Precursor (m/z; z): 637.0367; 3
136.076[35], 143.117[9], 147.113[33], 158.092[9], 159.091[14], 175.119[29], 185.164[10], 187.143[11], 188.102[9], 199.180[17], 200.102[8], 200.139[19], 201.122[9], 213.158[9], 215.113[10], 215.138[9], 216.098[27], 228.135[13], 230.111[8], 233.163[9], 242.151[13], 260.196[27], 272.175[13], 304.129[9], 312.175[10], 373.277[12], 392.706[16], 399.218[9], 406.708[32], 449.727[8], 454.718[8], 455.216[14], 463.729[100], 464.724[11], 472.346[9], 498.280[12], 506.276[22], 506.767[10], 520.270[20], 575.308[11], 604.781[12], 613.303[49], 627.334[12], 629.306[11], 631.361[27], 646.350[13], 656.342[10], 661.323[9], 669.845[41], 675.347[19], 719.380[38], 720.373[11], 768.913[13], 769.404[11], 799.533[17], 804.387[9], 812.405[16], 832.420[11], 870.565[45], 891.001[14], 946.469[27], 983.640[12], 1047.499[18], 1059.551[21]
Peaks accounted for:
- y_1, 147.113
- y_2, 260.196
- y_3, 373.277
- y_3 2+, 187.143
- y_4, 472.346
- y_7, 799.533
- y_8, 870.565
- y_9, 983.640
- y_17 2+, 891.001
- b_7, 675.347
- b_8, 812.405
- b_8 2+, 406.708
- b_9 2+, 463.729
- b_10 2+, 520.270
- b_12 2+, 613.303
- b_13 2+, 669.845
- b_14 2+, 719.380
- b_15 2+, 768.913
- b_9-H2O 2+, 454.718
- b_9-NH3 2+, 455.216
- precursor-NH3 3+, 631.361
- int IV-CO, 185.164
- int NI-CO, 200.139
- int VT, 201.122
- int IV, 213.158
- int NI, 228.135
Matches:
  KGTMVTGHNIADIVVILK | 99%
Mods: none; Precursor mass error: +0.8 ppm; Bond coverage: 12 of 17; From protein: DZF domain-containing protein (PSYICH_LOCUS2487, A0A9P0G872); Location: 112-129; Measured neutral mass: 1908.088 Da; Order not shown by the fragments: G2-G7

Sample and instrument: Biological source: Psylliodes chrysocephalus. Experimental condition: material: whole body, adult females (pool of 4). Protease for the digest: trypsin. These are HCD spectra acquired on Q Exactive.